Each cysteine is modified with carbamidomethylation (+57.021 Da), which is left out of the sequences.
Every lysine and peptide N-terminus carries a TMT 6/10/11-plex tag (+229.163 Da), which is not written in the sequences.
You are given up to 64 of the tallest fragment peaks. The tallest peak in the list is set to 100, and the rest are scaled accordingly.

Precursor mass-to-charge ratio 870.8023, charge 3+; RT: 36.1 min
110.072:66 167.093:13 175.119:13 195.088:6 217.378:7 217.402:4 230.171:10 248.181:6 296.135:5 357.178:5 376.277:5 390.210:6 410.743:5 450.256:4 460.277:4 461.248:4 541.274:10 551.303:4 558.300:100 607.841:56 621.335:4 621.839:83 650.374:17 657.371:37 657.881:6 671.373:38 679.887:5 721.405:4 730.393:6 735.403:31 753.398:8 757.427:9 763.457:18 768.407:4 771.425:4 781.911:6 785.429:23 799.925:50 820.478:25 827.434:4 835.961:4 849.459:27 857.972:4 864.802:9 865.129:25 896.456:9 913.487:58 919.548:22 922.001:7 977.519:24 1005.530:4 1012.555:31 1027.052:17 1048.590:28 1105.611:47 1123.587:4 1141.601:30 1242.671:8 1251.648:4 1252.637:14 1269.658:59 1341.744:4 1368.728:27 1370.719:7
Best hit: GYTVLGVEGHVQEVQQVPASQR
Assignment confidence: 99%
Mods: only the fixed ones
Monoisotopic mass: 2609.3765 Da
Error: +3.3 ppm
Matched intensity: 87%
Backbone bonds with an ion: 19 of 21
Species: Rattus norvegicus
Neutral mass: 2609.385 Da
Residues the ladder does not order: G1-Y2, S20-Q21
Assignments:
110.072,H immonium
167.093,internal GH-CO
175.119,y1
195.088,internal GH
230.171,intact tag
357.178,internal VQE
390.210,y3
450.256,b2
461.248,y4
541.274,y5-NH3
551.303,b3
558.300,y5
621.839,b10 2+
650.374,b4
657.371,y6
671.373,b11 2+
735.403,b12 2+
753.398,y13 2+
763.457,b5
768.407,y7-NH3
781.911,y14 2+
785.429,y7
799.925,b13 2+
820.478,b6
849.459,b14 2+
864.802,prec-H2O 3+
865.129,prec-NH3 3+
896.456,y8-NH3
913.487,y8
919.548,b7
977.519,b16 2+
1012.555,y9
1027.052,b17 2+
1048.590,b8
1105.611,b9
1123.587,y10-H2O
1141.601,y10
1242.671,b10
1251.648,y11-H2O
1252.637,y11-NH3
1269.658,y11
1341.744,b11
1368.728,y12

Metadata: The sample was sourced from Rattus norvegicus. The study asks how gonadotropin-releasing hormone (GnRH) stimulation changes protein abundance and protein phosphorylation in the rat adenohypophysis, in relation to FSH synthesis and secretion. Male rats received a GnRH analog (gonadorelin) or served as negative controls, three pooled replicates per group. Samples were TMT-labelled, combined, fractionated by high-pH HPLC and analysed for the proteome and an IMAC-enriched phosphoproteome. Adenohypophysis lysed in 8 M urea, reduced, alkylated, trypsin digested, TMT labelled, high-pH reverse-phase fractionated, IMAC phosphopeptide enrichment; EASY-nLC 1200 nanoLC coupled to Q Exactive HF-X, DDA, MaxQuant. Experimental condition: material: adenohypophysis; multiplexed conditions: negative control and GnRH (gonadorelin) treated. enzyme=trypsin. The spectra were recorded with HCD fragmentation.